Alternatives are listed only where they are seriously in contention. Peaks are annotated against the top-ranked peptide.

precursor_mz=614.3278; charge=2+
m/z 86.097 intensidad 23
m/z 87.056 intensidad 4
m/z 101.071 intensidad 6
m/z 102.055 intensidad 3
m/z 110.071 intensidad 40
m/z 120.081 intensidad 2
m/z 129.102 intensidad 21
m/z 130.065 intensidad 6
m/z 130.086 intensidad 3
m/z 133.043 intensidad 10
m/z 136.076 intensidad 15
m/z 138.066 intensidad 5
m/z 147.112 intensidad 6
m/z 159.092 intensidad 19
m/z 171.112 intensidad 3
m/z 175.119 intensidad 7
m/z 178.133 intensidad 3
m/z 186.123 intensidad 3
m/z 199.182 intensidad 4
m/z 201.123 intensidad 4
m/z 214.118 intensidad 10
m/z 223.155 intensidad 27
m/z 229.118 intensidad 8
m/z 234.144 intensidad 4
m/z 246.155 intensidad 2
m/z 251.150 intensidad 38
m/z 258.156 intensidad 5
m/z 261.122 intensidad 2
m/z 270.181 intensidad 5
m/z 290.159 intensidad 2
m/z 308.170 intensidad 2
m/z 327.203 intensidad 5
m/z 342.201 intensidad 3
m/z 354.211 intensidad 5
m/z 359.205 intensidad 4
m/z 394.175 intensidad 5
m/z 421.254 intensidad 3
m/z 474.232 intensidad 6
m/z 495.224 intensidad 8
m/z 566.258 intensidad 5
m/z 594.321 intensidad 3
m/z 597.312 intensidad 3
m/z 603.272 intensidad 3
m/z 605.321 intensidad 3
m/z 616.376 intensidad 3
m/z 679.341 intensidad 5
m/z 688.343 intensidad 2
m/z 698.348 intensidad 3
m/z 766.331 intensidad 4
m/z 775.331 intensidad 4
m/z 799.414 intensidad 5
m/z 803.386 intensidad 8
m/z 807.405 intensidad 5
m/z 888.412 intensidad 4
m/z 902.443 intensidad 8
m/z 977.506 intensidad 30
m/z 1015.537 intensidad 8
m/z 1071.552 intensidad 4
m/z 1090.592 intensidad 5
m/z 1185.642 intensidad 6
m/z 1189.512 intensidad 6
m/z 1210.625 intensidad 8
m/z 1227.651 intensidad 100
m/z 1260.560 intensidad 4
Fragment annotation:
y1 147.112
y2 234.144
y3 394.175
y4 495.224
y5 566.258
y6 679.341
y7 807.405
y9 977.506
y10 1090.592
b2 251.150
b3 308.170
b4 421.254
y1-H2O 129.102
y1-NH3 130.086
b3-H2O 290.159
a2 223.155
p-H2O++ 605.321
p 1227.651
L/I immonium 86.097
Q immonium 101.071
H immonium 110.071
C(cam) immonium 133.043
Interpretation: HLGLQLATC(+57.02)SK, confident
PTMs: carbamidomethylation on C9; Molecular formula: C52H90N16O16S; Calculated mass: 1226.6441 Da; Matched intensity: 62%; Bond coverage: 10 of 10; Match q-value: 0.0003; Protein match: SEH1L (NEMVEDRAFT_v1g135849, A7SWT9); Organism: Nematostella vectensis; Measured neutral mass: 1226.641 Da

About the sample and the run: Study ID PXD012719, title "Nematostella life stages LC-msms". Sample: Nematostella vectensis. Protein digestion was performed with trypsin. The mass spectrometer was Q Exactive. The peak lists were processed by MaxQuant, which moves fragments of known charge to their 1+ m/z.